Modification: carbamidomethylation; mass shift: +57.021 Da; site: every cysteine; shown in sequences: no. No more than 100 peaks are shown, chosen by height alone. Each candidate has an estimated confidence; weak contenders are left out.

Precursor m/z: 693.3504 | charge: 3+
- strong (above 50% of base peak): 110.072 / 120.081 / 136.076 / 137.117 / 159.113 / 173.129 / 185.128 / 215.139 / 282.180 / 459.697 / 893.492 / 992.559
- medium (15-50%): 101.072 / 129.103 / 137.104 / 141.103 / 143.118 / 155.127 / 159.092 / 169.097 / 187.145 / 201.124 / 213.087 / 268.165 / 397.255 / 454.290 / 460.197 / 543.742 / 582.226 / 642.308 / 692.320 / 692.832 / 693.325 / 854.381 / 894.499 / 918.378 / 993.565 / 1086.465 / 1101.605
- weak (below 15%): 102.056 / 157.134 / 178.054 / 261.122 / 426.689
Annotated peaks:
- Imm-E, 102.056
- Imm-F, 120.081
- y1, 185.128
- IGP internal, 268.165
- b4, 454.290
- y8++, 459.697
- y8++ 13C, 460.197
- y10++, 543.742
- y6-CH4SO, 642.308
- y8-CH4SO, 854.381
- b9, 893.492
- b9 13C, 894.499
- y8, 918.378
- b10, 992.559
- b10 13C, 993.565
- y10, 1086.465
Sequences that fit:
1. K[Label:13C(6)15N(2)]GFIGPGIDVPAPDM[Oxidation]STGER[Label:13C(6)15N(4)] | fairly high
PTMs: a heavy SILAC label on K1, oxidation on M15 and a heavy SILAC label on R20
Calculated monoisotopic mass: 2077.0269 Da
Backbone bonds with an ion: 5 of 19
Residues the ladder does not order: K1-I4, G5-D9, P11-A12, P13-E19

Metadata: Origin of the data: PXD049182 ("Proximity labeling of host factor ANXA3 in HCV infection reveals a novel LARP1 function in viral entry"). Sample conditions: organism: Homo sapiens; hepatitis C virus; strain: Huh7.5; material: cell lysate streptavidin pull-down; extract: biotinylated proteins, streptavidin enrichment, in-gel trypsin digest. enzyme=trypsin. Mass spectrometer Q Exactive, fragmentation HCD.